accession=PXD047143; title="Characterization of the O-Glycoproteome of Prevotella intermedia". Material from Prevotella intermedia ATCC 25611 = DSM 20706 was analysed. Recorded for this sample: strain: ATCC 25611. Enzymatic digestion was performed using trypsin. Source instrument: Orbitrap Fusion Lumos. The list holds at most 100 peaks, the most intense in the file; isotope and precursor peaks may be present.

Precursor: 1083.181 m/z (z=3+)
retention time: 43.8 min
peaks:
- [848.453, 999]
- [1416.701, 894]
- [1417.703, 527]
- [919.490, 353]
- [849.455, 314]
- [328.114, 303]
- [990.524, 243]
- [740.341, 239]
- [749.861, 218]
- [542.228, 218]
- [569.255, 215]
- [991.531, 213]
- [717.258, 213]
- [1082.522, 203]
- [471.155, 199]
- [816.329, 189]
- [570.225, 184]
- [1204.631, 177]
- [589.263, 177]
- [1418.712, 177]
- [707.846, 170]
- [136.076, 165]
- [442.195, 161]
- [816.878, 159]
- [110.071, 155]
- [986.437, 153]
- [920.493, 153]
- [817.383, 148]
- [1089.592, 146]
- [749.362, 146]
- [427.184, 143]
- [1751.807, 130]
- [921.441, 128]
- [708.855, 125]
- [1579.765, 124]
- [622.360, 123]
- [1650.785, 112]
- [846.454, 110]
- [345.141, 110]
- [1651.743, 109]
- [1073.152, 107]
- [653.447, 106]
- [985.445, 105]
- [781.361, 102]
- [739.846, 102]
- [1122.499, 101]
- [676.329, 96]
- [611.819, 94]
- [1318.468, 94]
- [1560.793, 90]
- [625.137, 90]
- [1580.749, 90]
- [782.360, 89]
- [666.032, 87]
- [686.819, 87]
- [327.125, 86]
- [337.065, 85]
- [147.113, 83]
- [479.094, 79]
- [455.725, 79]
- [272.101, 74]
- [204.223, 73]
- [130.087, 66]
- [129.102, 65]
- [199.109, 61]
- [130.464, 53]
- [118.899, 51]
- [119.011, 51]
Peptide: QPDM[Oxidation]VM[Oxidation]VAVHLNETAYPDDVAAPESQFIK
Match confidence: high
Next best: none
Formula: C142H219N35O48S2
Calculated mass: 3246.5213 Da
Precursor neutral mass: 3246.521 Da
Stretches of unproven order: Q1-T14, P17-D18, P23-E24, S25-I28
Peak annotations:
147.113: y1
622.360: y5
848.453: y7
919.490: y8
990.524: y9
1089.592: y10
1204.631: y11
1416.701: y13
1579.765: y14
1650.785: y15
129.102: y1-H2O
130.087: y1-NH3
471.155: b4-NH3
570.225: b5-NH3
717.258: b6-NH3
816.329: b7-NH3
985.445: b9-H2O
986.437: b9-NH3
1122.499: b10-H2O
739.846: b13-H2O²⁺
740.341: b13-NH3²⁺
1651.743: b15-NH3
328.114: internal PDD
345.141: internal NET
427.184: internal PDDV
442.195: internal PESQ
569.255: internal PDDVAA
589.263: internal PESQF
110.071: imm H
136.076: imm Y
849.455: y7 M+1
920.493: y8 M+1
991.531: y9 M+1
1417.703: y13 M+1
1418.712: y13 M+2